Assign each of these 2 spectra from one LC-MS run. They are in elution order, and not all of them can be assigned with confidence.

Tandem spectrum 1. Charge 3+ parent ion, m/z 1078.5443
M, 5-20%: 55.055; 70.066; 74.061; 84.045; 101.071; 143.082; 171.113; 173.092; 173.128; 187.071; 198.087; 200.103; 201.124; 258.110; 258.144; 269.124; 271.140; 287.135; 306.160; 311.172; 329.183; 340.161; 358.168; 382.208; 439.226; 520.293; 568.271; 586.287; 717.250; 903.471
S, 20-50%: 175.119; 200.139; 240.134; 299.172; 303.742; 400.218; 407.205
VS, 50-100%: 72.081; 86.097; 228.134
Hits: unknown

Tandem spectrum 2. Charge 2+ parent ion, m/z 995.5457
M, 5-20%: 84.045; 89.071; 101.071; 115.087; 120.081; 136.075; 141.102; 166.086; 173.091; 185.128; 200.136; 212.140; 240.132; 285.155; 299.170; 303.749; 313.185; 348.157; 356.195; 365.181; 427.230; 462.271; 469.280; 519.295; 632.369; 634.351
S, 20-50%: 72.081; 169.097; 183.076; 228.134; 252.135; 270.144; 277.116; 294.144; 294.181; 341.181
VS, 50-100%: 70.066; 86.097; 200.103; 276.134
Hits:
  ATPAPPVGPALGQAGINIAQF (confidence 90%)
Identified fragments: P immonium = 70.066; V immonium = 72.081; Q-17 immonium = 84.045; L/I immonium = 86.097; Q immonium = 101.071; F immonium = 120.081; int. PA-28 = 141.102; y1 = 166.086; int. PA = 169.097; b2 = 173.091; int. AL = 185.128; int. QA = 200.103; int. IN = 228.134; b3-18 = 252.135; b3 = 270.144; y2-18 = 276.134; y2-17 = 277.116; int. GIN = 285.155; y2 = 294.144; int. PPV = 294.181; int. LGQ = 299.170; a4 = 313.185; b4 = 341.181; y3-17 = 348.157; y3 = 365.181; int. NIAQ = 427.230; int. PAPPV = 462.271; int. PAPPVG = 519.295; b7 = 634.351

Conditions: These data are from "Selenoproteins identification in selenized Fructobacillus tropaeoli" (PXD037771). The sample was prepared from Fructobacillus tropaeoli. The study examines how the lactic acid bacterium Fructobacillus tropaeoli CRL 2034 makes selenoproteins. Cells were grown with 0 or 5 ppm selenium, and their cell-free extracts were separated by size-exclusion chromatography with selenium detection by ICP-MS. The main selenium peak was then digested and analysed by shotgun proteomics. The digesting enzyme was trypsin. Which instrument and fragmentation? Q Exactive HF and HCD.